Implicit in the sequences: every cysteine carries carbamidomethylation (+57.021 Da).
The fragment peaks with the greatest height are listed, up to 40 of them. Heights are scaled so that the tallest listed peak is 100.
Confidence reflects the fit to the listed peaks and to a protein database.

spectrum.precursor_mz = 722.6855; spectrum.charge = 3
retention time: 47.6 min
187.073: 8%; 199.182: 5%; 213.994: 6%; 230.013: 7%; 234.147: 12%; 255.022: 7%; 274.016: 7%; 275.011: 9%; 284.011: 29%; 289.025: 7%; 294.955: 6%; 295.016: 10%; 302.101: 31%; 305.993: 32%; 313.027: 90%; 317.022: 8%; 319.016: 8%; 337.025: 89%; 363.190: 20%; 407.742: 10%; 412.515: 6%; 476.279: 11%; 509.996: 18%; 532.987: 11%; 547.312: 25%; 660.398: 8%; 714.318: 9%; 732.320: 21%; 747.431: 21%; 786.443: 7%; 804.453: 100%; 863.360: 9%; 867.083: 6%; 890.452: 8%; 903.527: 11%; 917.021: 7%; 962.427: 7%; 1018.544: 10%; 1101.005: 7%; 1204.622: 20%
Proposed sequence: TAAQDSSAMVGEDVGSLALESK
Estimated probability: 99%
Alternatives: none in contention
PTMs: none | Elemental formula: C88H148N24O37S | Error: +8.7 ppm | Protein match: Centrosomal protein of 72 kDa (CEP72, Q9P209) | Position in protein: 461-482 | Measured neutral mass: 2165.035 Da | Order taken from the database: T1-A8, G11-E12, S21-K22
Peak identities:
m/z 187.07: int GE
m/z 234.15: y(2)+
m/z 302.10: int GED
m/z 363.19: y(3)+
m/z 476.28: y(4)+
m/z 547.31: y(5)+
m/z 660.40: y(6)+
m/z 714.32: b(8)-H2O+
m/z 732.32: b(8)+
m/z 747.43: y(7)+
m/z 786.44: y(8)-H2O+
m/z 804.45: y(8)+
m/z 863.36: b(9)+
m/z 903.53: y(9)+
m/z 962.43: b(10)+
m/z 1018.54: y(10)+
m/z 1204.62: y(12)+

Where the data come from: Sample organism: Homo sapiens. Fragmentation type: HCD.